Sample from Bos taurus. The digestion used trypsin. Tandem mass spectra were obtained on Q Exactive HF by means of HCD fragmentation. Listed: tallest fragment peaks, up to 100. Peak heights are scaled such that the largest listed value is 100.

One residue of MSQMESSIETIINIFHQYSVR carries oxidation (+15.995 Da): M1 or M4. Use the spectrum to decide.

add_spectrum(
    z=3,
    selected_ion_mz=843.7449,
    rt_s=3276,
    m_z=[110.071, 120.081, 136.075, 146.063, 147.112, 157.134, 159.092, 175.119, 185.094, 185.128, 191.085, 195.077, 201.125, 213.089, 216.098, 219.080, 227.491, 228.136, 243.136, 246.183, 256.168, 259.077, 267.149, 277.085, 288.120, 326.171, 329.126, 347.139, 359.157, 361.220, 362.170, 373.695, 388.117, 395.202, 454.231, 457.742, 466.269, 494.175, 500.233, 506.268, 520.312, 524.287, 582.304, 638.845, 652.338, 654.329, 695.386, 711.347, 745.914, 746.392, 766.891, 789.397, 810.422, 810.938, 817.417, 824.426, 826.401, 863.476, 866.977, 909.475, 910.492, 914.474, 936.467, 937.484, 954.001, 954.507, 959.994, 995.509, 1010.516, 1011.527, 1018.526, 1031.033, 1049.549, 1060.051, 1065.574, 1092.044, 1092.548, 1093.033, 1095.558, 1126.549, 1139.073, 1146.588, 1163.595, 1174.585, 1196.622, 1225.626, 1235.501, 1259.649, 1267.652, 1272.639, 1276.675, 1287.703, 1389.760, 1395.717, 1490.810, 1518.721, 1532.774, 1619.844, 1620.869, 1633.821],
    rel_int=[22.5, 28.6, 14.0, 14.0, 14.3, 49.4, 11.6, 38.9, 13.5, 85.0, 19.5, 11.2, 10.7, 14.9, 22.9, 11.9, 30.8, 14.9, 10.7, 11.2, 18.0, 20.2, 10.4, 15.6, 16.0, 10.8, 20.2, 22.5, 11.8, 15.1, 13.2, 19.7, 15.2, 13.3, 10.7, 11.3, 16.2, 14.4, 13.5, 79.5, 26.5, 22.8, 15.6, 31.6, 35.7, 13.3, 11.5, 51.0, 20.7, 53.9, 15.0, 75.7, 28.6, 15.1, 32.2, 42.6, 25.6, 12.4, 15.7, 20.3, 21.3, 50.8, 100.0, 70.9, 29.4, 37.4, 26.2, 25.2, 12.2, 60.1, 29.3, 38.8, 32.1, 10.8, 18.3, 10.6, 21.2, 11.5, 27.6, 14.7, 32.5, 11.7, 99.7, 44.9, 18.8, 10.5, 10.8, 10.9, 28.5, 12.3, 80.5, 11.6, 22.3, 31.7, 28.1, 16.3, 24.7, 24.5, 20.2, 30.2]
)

Placement on M4 fits b2 at 219.080, b3 at 347.139 and y18^2+ at 1092.044; placement on M1 does not. Modification site M4, peptide MSQM[+15.9949]ESSIETIINIFHQYSVR.

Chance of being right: 0.99
Assigned peaks: y1 at 175.119, y3 at 361.220, y4 at 524.287, y5 at 652.338, y6 at 789.397, y6^2+ at 395.202, y7 at 936.467, y8 at 1049.549, y9 at 1163.595, y9^2+ at 582.304, y10 at 1276.675, y10^2+ at 638.845, y11 at 1389.760, y11^2+ at 695.386, y12 at 1490.810, y12^2+ at 745.914, y13 at 1619.844, y13^2+ at 810.422, y14^2+ at 866.977, y15^2+ at 910.492, y16^2+ at 954.001, y17^2+ at 1018.526, y18^2+ at 1092.044, b2 at 219.080, b3 at 347.139, b4 at 494.175, y4-H2O at 506.268, y9-NH3 at 1146.588, y10-NH3 at 1259.649, y18-CH4SO^2+ at 1060.051, b3-H2O at 329.126, a2 at 191.085, internal-SI at 201.125, internal-SQ at 216.098, internal-IN at 228.136, internal-IE at 243.136, internal-M[+15.9949]E at 277.085, imm H at 110.071, imm F at 120.081, imm Y at 136.075, y16^2+ isotope at 954.507, y18^2+ isotope at 1092.548